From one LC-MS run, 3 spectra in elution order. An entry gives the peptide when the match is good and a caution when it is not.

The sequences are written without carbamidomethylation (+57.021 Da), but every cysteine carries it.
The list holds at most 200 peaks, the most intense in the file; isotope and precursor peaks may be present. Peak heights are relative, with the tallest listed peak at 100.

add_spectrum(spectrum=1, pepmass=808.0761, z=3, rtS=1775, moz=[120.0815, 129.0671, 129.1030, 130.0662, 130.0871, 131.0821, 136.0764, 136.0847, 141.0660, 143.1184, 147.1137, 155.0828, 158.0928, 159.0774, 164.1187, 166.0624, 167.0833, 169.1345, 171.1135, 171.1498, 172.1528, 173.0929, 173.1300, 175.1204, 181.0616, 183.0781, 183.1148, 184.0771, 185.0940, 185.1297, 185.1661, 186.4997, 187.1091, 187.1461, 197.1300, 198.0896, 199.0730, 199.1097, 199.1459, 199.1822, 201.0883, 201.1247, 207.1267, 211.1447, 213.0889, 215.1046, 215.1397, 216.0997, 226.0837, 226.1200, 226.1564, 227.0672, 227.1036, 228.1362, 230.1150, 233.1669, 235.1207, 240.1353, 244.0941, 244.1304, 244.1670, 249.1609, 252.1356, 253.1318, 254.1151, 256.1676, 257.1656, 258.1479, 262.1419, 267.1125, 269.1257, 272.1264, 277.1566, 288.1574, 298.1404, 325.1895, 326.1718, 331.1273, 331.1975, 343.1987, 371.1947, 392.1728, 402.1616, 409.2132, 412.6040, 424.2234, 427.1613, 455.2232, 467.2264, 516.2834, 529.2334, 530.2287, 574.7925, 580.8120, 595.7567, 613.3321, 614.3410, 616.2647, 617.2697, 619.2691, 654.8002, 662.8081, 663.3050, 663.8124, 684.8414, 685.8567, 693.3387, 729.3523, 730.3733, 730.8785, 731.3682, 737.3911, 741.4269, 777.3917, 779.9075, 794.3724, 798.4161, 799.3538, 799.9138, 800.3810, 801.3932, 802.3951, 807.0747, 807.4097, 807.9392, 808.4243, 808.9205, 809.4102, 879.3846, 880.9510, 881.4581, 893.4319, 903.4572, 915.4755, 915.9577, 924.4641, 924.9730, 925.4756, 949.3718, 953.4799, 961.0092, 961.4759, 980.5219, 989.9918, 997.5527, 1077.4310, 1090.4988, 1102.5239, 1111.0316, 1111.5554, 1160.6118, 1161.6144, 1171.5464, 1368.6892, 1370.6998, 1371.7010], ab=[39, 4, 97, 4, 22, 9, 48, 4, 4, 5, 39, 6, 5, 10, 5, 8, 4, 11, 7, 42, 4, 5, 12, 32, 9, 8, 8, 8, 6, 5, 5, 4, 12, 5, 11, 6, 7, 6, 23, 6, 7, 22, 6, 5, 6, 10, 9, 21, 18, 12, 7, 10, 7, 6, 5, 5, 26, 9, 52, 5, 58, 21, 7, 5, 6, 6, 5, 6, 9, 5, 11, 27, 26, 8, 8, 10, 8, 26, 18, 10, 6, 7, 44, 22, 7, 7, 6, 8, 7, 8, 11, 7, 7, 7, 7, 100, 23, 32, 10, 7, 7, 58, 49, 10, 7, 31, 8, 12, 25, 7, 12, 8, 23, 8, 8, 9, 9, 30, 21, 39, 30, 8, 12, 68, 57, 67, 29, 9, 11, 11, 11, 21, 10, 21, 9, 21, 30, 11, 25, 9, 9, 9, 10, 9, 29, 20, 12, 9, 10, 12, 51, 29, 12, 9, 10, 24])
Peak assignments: -
Proposed sequence: no reliable match
Observed mass: 2421.206 Da

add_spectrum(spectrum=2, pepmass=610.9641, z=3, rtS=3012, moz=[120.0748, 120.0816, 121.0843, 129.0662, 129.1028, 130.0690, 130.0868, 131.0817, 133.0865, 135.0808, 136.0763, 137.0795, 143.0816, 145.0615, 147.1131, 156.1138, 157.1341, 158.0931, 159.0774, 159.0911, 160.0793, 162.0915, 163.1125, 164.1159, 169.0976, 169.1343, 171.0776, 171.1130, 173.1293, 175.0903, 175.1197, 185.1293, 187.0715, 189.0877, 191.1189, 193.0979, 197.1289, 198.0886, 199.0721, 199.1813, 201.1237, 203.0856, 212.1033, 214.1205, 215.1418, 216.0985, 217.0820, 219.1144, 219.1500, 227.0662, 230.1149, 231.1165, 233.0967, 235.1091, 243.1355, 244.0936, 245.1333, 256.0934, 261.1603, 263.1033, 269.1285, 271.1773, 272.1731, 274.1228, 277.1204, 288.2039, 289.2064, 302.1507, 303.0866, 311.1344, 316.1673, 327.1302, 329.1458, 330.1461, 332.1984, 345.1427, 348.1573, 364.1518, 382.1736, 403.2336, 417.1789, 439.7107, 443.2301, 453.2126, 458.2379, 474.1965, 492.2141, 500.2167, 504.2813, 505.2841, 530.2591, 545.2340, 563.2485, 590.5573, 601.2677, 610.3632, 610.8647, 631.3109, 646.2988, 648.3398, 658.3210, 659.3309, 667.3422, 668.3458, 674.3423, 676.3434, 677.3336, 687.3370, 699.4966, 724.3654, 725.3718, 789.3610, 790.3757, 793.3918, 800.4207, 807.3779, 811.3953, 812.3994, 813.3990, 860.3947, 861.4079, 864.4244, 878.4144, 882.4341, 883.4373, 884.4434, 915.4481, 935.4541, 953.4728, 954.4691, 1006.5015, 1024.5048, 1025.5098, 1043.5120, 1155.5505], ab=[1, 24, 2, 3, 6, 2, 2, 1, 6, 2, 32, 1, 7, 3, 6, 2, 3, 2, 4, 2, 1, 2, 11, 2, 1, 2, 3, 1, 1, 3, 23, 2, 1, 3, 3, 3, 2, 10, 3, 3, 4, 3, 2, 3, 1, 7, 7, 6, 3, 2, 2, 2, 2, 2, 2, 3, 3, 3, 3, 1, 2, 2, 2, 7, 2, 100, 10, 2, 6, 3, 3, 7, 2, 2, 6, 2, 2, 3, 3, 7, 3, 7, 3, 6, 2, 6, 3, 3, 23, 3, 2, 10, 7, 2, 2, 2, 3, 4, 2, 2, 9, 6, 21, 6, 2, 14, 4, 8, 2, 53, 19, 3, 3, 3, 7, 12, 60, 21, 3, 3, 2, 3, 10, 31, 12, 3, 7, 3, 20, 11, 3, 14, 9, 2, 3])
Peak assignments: -
Proposed sequence: no peptide assigned
Observed mass: 1829.870 Da

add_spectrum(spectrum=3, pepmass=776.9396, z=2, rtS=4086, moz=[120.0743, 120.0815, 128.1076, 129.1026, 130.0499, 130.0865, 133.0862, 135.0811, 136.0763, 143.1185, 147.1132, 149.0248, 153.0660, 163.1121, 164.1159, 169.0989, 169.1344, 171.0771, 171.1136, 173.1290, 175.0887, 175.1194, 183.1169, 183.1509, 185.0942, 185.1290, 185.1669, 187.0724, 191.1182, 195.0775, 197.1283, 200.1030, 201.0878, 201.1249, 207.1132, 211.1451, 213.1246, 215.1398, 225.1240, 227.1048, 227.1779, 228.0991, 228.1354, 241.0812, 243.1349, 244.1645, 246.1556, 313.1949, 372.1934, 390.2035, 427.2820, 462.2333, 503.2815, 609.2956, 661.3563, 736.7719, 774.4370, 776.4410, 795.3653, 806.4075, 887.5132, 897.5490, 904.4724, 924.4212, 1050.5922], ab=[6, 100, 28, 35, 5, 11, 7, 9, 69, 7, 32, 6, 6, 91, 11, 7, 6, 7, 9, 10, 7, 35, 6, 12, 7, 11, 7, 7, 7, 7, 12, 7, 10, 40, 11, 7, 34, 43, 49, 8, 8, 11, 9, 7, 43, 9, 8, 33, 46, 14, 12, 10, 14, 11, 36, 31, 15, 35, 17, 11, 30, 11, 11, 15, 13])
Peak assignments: -
Proposed sequence: unknown
Observed mass: 1551.865 Da

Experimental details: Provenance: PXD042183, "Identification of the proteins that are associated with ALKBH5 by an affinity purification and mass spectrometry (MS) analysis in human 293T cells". Sampled organism(s): Homo sapiens. Affinity purification-mass spectrometry to identify proteins interacting with the m6A demethylase ALKBH5. HA-tagged ALKBH5 was expressed in human 293T cells, and nuclear extracts were purified with anti-HA antibody. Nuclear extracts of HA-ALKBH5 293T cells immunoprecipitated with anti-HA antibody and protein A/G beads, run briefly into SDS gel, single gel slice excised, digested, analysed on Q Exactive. Conditions of this sample: strain: HEK293T; material: nuclear extract; genotype: overexpression of HA-tagged ALKBH5; treatment: anti-HA affinity purification (bait HA-ALKBH5); medium: DMEM with 10% fetal bovine serum; extract: anti-HA immunoprecipitate, in-gel. For digestion, trypsin was used. Fragmentation: HCD; instrument: Q Exactive.